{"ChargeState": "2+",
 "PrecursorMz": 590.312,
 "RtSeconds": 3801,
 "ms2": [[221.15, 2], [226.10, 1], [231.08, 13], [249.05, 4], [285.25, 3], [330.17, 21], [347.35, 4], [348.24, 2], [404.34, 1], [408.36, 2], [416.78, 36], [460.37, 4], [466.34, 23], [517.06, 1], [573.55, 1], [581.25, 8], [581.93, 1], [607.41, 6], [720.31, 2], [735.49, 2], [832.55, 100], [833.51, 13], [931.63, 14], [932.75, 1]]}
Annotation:
- 347.35: y3 +GDR
- 460.37: y4 +I
- 607.41: y5 +F
- 735.49: y6 +Q
- 832.55: y7 +P
- 416.78: y7(2+)
- 931.63: y8 +V
- 466.34: y8(2+)
- 249.05: b2 +FT
- 348.24: b3 +V
- 231.08: b2-H2O
- 330.17: y3-NH3 or b3-H2O
- 581.25: precursor-H2O(2+)
- 932.75: y8+i
Possible peptides: {"FTVPQFIGDR": "near certain, 99%"}
Chemical formula: C55H82N14O15 | Theoretical neutral mass: 1178.6084 Da | Explained intensity: 90% | Bonds covered: 6 of 9 | Neutral mass: 1178.609 Da

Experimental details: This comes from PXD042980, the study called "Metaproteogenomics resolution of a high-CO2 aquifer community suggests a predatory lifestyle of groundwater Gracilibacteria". Experimental condition: organism: groundwater microbial community; material: filtered groundwater biomass; setting: high-CO2 cold-water geyser groundwater; extract: SDS protein extract, in-gel tryptic digest. The sample was digested using trypsin. Instrument: LTQ Orbitrap Elite; fragmentation: CID. Low-resolution MS/MS; allow 0.5 m/z on fragment masses.